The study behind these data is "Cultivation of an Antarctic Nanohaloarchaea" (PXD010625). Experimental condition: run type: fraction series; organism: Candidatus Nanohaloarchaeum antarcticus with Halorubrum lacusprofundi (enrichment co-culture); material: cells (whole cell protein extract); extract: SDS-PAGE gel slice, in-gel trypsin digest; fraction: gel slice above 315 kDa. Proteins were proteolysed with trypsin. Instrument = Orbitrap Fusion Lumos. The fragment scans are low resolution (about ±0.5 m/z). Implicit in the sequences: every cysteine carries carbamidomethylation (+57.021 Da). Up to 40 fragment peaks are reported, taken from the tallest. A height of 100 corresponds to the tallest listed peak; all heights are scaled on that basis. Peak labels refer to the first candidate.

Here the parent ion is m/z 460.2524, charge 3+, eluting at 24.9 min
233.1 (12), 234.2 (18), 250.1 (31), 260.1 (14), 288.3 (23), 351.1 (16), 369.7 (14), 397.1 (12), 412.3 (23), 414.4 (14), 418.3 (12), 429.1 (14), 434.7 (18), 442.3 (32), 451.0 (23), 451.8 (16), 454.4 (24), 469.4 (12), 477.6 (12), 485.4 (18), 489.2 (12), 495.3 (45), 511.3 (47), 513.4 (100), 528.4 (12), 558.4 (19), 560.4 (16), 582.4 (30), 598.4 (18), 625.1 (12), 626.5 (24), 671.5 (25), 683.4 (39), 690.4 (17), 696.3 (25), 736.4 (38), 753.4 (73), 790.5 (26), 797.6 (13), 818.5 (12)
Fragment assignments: 234.2: y2 | 397.1: y3 | 412.3: b4 | 485.4: a5 | 495.3: b5-H2O | 511.3: y5 | 513.4: b5 | 582.4: y6 | 598.4: a6 | 626.5: b6 | 683.4: b7 | 696.3: y7 | 753.4: y8 | 797.6: b8
Rank 1: RALATIGNAGGYSK
Probability correct: 99%
Modified residues: none; Molecular formula: C59H99N19O19; Explained intensity: 50%; Backbone bonds with an ion: 8 of 13